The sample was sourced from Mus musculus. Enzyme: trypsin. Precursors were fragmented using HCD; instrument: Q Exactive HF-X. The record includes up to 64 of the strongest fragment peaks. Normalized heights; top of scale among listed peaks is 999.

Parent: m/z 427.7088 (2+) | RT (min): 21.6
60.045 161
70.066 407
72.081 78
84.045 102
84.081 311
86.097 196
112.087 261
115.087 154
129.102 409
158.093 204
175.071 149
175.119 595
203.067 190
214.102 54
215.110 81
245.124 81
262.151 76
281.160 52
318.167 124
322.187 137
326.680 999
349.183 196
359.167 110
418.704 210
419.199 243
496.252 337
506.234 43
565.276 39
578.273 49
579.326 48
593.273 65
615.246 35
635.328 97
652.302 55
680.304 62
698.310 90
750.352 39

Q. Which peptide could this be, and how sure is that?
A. SDRFSSR [very strong]

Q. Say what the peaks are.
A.
60.045,a1
112.087,imm(R-NH3)
158.093,y1-NH3
175.071,a2
175.119,y1
203.067,b2
245.124,y2-NH3
262.151,y2
318.167,y5-NH3²⁺
326.680,y5²⁺
349.183,y3
359.167,b3
418.704,p-H2O²⁺
419.199,p-NH3²⁺
496.252,y4
506.234,b4
565.276,a5
593.273,b5
635.328,y5-NH3
652.302,a6
680.304,b6
750.352,y6-NH3

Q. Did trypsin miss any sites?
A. Total missed: 1 (after R3).

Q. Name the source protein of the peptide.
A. Serine/arginine-rich splicing factor 5 (Srsf5, O35326), residues 86 to 92.

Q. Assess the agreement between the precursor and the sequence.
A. m/z calculated: 427.7094. Resulting error: -1.4 ppm.

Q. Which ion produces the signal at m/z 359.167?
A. m/z 359.167 is due to b3, that is, the first 3 residues (SDR), charge 1+.